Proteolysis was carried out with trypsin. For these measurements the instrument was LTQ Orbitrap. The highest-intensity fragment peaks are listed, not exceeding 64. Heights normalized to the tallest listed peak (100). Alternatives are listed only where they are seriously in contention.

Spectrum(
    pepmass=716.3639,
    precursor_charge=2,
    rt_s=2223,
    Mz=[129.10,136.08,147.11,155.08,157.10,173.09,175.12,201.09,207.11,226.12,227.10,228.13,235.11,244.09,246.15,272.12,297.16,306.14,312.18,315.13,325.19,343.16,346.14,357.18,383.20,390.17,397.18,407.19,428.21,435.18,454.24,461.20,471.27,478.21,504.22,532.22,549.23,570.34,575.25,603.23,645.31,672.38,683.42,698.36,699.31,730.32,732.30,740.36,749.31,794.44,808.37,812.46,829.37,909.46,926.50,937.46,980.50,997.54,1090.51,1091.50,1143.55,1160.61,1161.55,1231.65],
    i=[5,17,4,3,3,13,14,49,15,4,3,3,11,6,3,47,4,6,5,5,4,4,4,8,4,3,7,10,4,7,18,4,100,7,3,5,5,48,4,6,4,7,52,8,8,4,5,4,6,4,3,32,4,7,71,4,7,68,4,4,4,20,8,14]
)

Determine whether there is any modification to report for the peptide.
No modifications to list.

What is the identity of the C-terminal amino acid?
R (arginine).

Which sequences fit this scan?
* AEAYANEIVPQAR, firm

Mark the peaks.
- 175.12: y1
- 246.15: y2
- 471.27: y4
- 570.34: y5
- 683.42: y6
- 812.46: y7
- 926.50: y8
- 997.54: y9
- 1160.61: y10
- 1231.65: y11
- 201.09: b2
- 272.12: b3
- 435.18: b4
- 749.31: b7
- 454.24: y4-NH3
- 173.09: a2
- 407.19: a4
- 207.11: internal AY-CO
- 226.12: internal PQ
- 235.11: internal AY
- 244.09: internal NE
- 297.16: internal PQA
- 306.14: internal AYA
- 315.13: internal ANE
- 325.19: internal VPQ
- 428.21: internal ANEI
- 136.08: imm(Y)

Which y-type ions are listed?
y1, y2, y4, y5, y6, y7, y8, y9, y10 and y11.

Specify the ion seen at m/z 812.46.
Ion y7 is the peak at m/z 812.46: the last 7 residues (EIVPQAR), charge 1+.